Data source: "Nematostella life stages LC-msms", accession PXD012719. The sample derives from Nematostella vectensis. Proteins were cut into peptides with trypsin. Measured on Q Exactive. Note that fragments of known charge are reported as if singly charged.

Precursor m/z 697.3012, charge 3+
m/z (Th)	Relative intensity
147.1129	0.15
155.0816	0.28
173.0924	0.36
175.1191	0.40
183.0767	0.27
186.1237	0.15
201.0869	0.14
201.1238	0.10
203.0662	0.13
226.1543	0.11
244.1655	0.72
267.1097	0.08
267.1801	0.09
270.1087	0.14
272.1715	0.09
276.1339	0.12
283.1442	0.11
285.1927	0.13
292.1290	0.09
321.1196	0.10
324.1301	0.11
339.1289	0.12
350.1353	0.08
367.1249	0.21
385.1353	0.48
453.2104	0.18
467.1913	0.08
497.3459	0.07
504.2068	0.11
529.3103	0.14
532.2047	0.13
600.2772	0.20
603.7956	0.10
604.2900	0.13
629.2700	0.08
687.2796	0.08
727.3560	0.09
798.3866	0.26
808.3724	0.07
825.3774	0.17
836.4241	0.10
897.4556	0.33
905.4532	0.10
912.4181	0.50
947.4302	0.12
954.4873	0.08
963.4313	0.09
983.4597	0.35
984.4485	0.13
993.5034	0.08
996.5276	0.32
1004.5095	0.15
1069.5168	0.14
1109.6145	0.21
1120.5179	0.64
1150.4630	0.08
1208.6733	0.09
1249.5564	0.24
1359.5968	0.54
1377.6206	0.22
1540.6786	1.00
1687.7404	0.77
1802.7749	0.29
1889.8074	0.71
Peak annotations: 173.0924 a2; 175.1191 y1; 183.0767 b2-H2O; 201.0869 b2; 203.0662 SD internal; 267.1097 EH internal; 270.1087 b3-H2O; 292.1290 y4-NH3++; 350.1353 SDF internal; 385.1353 b4-H2O; 453.2104 y3; 532.2047 b5-H2O; 600.2772 y4; 912.4181 y7; 983.4597 y8; 1120.5179 y9; 1249.5564 y10; 1359.5968 y11-H2O; 1377.6206 y11; 1540.6786 y12; 1687.7404 y13; 1802.7749 y14; 1889.8074 y15
Interpretation: EASDFYQEHASQPFYDR - 99%
PTMs: none
Chemical formula: C93H124N24O32
Calculated monoisotopic mass: 2088.8813 Da
Error: +0.2 ppm
Backbone bonds with an ion: 12 of 16